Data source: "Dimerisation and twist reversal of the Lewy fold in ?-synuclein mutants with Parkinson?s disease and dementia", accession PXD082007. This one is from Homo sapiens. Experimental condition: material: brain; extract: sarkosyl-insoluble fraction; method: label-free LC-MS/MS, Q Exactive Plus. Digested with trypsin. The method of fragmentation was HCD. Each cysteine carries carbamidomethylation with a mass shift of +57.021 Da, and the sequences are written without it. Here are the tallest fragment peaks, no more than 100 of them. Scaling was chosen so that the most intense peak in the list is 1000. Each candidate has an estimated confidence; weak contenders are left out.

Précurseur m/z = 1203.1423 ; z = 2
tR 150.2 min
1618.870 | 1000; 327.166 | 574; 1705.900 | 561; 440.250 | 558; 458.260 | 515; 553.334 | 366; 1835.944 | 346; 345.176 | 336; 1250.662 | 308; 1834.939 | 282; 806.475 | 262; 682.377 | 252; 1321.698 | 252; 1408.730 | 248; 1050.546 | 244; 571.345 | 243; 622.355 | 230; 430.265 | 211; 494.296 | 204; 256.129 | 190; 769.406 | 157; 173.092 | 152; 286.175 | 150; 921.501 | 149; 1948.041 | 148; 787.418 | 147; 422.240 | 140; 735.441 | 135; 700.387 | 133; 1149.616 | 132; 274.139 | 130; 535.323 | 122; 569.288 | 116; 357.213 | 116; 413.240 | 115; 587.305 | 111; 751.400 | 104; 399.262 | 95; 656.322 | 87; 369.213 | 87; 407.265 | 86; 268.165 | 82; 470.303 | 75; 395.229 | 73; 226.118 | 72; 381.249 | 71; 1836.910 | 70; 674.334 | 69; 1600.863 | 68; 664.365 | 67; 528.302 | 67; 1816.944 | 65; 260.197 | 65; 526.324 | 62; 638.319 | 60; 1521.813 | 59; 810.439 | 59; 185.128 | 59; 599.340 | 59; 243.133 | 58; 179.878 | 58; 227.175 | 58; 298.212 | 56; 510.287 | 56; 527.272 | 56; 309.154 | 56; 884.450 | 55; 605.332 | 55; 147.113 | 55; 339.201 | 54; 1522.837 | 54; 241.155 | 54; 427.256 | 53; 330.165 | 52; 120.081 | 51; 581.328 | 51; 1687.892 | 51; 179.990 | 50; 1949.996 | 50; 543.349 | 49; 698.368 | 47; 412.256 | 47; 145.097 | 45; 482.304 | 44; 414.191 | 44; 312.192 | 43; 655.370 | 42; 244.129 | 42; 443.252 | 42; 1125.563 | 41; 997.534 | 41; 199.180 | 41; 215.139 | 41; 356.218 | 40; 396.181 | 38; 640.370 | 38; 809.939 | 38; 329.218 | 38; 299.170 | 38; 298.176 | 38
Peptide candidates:
- TATALLESPLSATVEDALQSFLK - 0.99
Modifications: none | Calculated mass: 2404.2737 Da | Backbone bonds with an ion: 21 of 22 | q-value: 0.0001 | From protein: Regulator of microtubule dynamics protein 3 (RMDN3, Q96TC7) | Residues the ladder does not order: T1-A2
Labelled peaks:
imm. F: 120.081
a2: 145.097
y1: 147.113
b2: 173.092
int(AL): 185.128
int(LL-CO): 199.180
int(LE-CO): 215.139
int(ATA-H2O): 226.118
int(LL): 227.175
int(LE): 243.133
int(ATA): 244.129
b3-H2O: 256.129
y2: 260.197
int(TAL-H2O): 268.165
b3: 274.139
int(TAL): 286.175
int(SPL): 298.176
int(ALL): 298.212
b4-H2O: 327.166
int(LES): 330.165
b4: 345.176
int(LLE): 356.218
int(ATAL): 357.213
int(PLSA): 369.213
int(TALL): 399.262
y3: 407.265
int(ALLE): 427.256
a5: 430.265
b5-H2O: 440.250
int(LLES): 443.252
b5: 458.260
y4: 494.296
a6: 543.349
b6-H2O: 553.334
b6: 571.345
y5-NH3: 605.332
y5: 622.355
b7-H2O: 682.377
b7: 700.387
y6: 735.441
b8-H2O: 769.406
b8: 787.418
y7: 806.475
y15++: 809.939
y15++ isotope: 810.439
y8: 921.501
y9: 1050.546
y10: 1149.616
y11: 1250.662
y12: 1321.698
y13: 1408.730
y14: 1521.813
y15-H2O: 1600.863
y15: 1618.870
y16-H2O: 1687.892
y16: 1705.900
y17-H2O: 1816.944
y17: 1834.939
y17 isotope: 1835.944
y18: 1948.041